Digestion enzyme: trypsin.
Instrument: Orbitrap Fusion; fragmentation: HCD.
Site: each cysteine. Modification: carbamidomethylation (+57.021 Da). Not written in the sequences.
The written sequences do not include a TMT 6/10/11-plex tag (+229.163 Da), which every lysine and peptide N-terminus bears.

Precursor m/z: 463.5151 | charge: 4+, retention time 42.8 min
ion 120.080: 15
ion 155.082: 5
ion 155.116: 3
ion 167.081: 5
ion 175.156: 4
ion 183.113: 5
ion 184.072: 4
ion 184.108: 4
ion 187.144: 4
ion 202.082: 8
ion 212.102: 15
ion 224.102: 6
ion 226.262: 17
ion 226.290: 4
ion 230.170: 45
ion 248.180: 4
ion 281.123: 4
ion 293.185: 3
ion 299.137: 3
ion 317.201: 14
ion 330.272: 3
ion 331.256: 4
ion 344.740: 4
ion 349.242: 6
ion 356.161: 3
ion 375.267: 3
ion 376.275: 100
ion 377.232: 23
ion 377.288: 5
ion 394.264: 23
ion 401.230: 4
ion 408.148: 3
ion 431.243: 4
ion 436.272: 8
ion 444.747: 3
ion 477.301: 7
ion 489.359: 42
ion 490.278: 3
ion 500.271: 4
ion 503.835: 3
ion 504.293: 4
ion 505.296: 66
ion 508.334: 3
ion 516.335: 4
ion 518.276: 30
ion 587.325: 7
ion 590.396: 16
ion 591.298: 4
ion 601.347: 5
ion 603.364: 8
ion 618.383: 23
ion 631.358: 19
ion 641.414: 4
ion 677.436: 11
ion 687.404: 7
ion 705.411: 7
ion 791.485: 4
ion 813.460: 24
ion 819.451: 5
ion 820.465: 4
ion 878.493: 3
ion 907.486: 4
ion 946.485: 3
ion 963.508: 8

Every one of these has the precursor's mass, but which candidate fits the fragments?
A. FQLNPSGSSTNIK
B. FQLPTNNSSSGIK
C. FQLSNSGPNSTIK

Selected: C, FQLSNSGPNSTIK.

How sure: 99%
Peaks accounted for:
- 376.28: y1
- 505.30: b2
- 230.17: intact tag
- 489.36: y2
- 618.38: b3
- 377.23: b1
- 590.40: y3
- 120.08: immonium F
- 212.10: internal PN
- 677.44: y4
- 202.08: internal SN
- 963.51: b7
- 705.41: b4
- 687.40: b4-H2O
- 477.30: a2
- 349.24: a1
- 155.08: internal GP
- 601.35: b3-NH3
- 819.45: b5
- 184.11: internal PN-CO
- 791.49: y5
- 281.12: internal PNS-H2O
- 184.07: internal SN-H2O
- 299.14: internal PNS
- 946.49: b7-NH3